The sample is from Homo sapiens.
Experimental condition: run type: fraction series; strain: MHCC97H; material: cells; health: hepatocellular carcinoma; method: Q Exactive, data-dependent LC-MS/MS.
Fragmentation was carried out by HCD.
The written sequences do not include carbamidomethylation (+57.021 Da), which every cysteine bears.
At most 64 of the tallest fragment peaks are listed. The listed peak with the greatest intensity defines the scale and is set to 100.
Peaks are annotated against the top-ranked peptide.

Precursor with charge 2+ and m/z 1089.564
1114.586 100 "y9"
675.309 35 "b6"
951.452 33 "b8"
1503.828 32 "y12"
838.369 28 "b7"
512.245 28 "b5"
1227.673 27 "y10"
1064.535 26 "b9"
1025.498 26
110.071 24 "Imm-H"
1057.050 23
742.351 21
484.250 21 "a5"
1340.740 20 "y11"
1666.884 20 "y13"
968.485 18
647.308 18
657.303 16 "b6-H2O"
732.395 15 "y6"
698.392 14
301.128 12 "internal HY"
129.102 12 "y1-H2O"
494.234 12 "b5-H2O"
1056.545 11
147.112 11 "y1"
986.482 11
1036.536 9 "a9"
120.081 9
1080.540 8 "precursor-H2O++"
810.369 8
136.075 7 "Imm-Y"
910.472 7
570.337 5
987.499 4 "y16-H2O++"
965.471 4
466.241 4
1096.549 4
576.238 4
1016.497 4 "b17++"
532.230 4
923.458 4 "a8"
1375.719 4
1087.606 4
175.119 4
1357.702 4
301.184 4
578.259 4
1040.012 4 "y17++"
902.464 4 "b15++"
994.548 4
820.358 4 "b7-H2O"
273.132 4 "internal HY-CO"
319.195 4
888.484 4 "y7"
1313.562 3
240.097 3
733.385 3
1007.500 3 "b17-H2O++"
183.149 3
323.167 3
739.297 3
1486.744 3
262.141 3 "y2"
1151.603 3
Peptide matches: {"VSSTHYYLLPERPPYLDK": "very high"}
PTMs: none; Matched intensity: 68%; Taxon: Homo sapiens; Observed mass: 2177.113 Da